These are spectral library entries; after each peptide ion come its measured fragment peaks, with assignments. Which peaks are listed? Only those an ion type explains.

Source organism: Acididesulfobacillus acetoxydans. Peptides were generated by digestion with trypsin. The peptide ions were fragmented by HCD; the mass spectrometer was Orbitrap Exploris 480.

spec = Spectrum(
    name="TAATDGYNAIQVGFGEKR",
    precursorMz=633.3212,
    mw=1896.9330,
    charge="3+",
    msms=[(101.071,15,"immonium Q"),(120.081,41,"immonium F"),(136.076,20,"immonium Y"),(145.098,100,"a(2)"),(173.093,96,"b(2)"),(175.120,24,"y(1)"),(244.131,26,"b(3)"),(303.216,10,"y(2)"),(489.279,12,"y(4)"),(693.375,58,"y(6)"),(719.879,21,"y(13) 2+"),(777.393,27,"y(14) 2+"),(792.441,40,"y(7)"),(827.920,31,"y(15) 2+"),(854.932,13,"y(16)-NH3 2+"),(863.439,29,"y(16) 2+"),(863.939,44,"y(16) 2+ isotope"),(920.500,61,"y(8)"),(1033.588,25,"y(9)"),(1104.631,16,"y(10)"),(1218.664,13,"y(11)")]
)
How sure: near certain

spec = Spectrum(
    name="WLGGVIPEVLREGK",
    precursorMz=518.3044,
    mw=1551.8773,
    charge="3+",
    msms=[(129.103,7,"y(1)-H2O"),(159.093,27,"immonium W"),(186.125,3,"y(2)-H2O"),(204.136,3,"y(2)"),(214.120,30,"internal-GGV"),(227.105,6,"internal-PE"),(228.135,4,"internal-LGG"),(272.177,34,"a(2)"),(300.172,4,"b(2)"),(327.205,12,"internal-LGGV"),(464.270,45,"y(8) 2+"),(512.628,4,"parent-NH3 3+"),(520.813,8,"y(9) 2+"),(602.365,7,"y(5)"),(608.349,3,"b(6)-H2O"),(627.361,8,"y(12) 2+"),(683.910,5,"y(13) 2+"),(701.430,10,"y(6)"),(830.475,9,"y(7)"),(927.531,100,"y(8)"),(1040.625,6,"y(9)")]
)
How sure: near certain